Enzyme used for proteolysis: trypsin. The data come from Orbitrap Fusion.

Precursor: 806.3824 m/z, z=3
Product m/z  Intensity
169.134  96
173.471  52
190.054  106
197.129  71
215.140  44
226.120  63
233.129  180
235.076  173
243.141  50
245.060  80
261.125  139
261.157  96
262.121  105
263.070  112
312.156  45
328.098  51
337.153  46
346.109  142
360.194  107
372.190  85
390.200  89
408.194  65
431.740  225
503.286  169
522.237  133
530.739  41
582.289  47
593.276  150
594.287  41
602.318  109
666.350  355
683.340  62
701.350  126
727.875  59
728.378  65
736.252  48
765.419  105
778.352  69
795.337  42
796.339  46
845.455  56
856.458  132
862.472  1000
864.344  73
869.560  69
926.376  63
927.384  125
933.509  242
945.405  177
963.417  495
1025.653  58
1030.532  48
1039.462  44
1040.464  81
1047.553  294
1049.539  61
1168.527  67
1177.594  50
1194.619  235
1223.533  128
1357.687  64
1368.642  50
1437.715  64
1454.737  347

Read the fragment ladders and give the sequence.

The precursor is at m/z 806.3824, its charge is 3+, and its neutral mass is 2416.125 Da.

y series, C-terminal end first, starting from the mass of water plus a proton (19.018):
y2 261.157: +242.139 = a gap that may be E + L/I, or K + N (this step gives no order)
y3 390.200: +129.043 = E
y4 503.286: +113.086 = L/I
y5 666.350: +163.064 = Y
y6 765.419: +99.069 = V
y7 862.472: +97.053 = P
y8 933.509: +71.037 = A
y9 1047.553: +114.044 = N
y10 1194.619: +147.066 = F
y11 1357.687: +163.068 = Y
y12 1454.737: +97.050 = P
What is left from the last y ion to MH+: 962.40 = an open gap

Starting from a proton (1.007), the b series reads from the N-terminus:
b2 263.070: +262.063 = a gap that may be C(+58.01) + T, or D + M(+15.99), or M + M (this step gives no order)
b 736.252: +473.182 = an open gap
b 864.344: +128.092 = K
b 963.417: +99.073 = V
b 1223.533: +260.116 = a gap that may be L/I + M(+15.99), or P + Y (this step gives no order)

Combined: [262.063][473.182]KVPYFNAPVYLE[242.139]. These steps give only the mass of each gap. I and L are not distinguished.

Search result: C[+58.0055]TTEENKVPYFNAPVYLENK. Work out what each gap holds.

C[+58.0055]T weighs 262.062, for the gap of 262.063.
TEEN weighs 473.176, for the gap of 473.182.
NK weighs 242.138, for the gap of 242.139.
Whole peptide: calculated 2416.126 Da, measured 2416.125.

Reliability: 99%
Fragment assignments: internal VP-CO 169.134 | internal VP 197.129 | internal PY-CO 233.129 | a2 235.076 | y4-H2O 2+ 243.141 | b2-H2O 245.060 | internal PY 261.125 | y2 261.157 | internal FN 262.121 | b2 263.070 | b3-H2O 346.109 | internal VPY 360.194 | y3-H2O 372.190 | y3 390.200 | internal PYF 408.194 | y7 2+ 431.740 | y4 503.286 | internal PYFN 522.237 | b9 2+ 530.739 | internal PYFNA 593.276 | internal PVYLE 602.318 | y5 666.350 | y12 2+ 727.875 | y12 2+ isotope 728.378 | b6 736.252 | y6 765.419 | b13 2+ 778.352 | y7 862.472 | b7 864.344 | y8 933.509 | b8-H2O 945.405 | b8 963.417 | y9-NH3 1030.532 | y9 1047.553 | y10-NH3 1177.594 | y10 1194.619 | b10 1223.533 | y11 1357.687 | y12-NH3 1437.715 | y12 1454.737